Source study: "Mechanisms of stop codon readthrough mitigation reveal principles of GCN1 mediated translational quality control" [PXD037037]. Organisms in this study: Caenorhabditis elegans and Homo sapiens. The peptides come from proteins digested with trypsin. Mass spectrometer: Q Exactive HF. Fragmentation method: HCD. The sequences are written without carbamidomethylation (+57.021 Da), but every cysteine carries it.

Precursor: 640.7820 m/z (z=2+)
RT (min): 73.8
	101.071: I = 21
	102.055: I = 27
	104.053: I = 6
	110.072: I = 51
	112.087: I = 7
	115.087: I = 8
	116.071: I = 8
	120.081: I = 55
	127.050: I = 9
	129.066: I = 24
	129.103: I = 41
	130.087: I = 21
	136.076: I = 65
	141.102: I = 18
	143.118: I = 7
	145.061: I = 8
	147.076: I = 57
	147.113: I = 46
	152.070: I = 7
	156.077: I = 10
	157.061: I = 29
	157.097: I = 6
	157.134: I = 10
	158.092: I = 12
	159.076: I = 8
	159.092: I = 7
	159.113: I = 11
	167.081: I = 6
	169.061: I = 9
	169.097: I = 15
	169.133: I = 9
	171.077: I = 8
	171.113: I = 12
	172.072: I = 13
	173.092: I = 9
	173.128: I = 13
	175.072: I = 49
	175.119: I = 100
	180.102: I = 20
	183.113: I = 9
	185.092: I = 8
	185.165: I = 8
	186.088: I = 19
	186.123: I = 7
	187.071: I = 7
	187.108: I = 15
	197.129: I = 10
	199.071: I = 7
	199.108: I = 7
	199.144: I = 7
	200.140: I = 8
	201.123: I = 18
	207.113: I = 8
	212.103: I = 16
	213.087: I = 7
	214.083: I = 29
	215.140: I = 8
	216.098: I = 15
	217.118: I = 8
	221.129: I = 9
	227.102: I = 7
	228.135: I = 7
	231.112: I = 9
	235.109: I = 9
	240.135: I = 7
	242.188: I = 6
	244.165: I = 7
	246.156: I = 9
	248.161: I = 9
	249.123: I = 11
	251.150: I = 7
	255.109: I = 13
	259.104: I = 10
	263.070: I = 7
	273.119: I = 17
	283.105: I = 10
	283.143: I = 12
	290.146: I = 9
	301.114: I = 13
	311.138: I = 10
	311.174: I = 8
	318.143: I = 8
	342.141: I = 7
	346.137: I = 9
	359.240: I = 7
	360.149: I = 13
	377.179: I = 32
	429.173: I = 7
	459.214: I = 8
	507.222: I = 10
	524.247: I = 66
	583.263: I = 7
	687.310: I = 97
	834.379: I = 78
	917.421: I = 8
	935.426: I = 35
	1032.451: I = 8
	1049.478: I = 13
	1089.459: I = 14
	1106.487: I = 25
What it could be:
- SSGNTFYFSDR	99%
Mods: none
Formula: C56H77N15O20
Calculated mass: 1279.5469 Da
Error: +2.0 ppm
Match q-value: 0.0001
From protein: Protein irg-7 (irg-7, A0A131MBU3)
Residues: 583-593
Species: Caenorhabditis elegans
Neutral mass: 1279.549 Da
Order taken from the database: none
Identified fragments: 175.119 -> y1, 290.146 -> y2, 377.179 -> y3, 524.247 -> y4, 687.310 -> y5, 834.379 -> y6, 935.426 -> y7, 1049.478 -> y8, 1106.487 -> y9, 175.072 -> b2, 346.137 -> b4, 158.092 -> y1-NH3, 273.119 -> y2-NH3, 360.149 -> y3-NH3, 507.222 -> y4-NH3, 917.421 -> y7-H2O, 459.214 -> y7-H2O++, 1032.451 -> y8-NH3, 1089.459 -> y9-NH3, 157.061 -> b2-H2O, 214.083 -> b3-H2O, 429.173 -> b5-H2O, 147.076 -> a2, 318.143 -> a4, 127.050 -> internal SG-H2O, 145.061 -> internal SG, 172.072 -> internal GN, 207.113 -> internal FS-CO, 216.098 -> internal NT, 221.129 -> internal TF-CO, 231.112 -> internal TF-H2O, 235.109 -> internal FS, 249.123 -> internal TF, 259.104 -> internal SGN, 283.143 -> internal FY-CO, 311.138 -> internal FY, 112.087 -> R-NH3 immonium, 120.081 -> F immonium, 136.076 -> Y immonium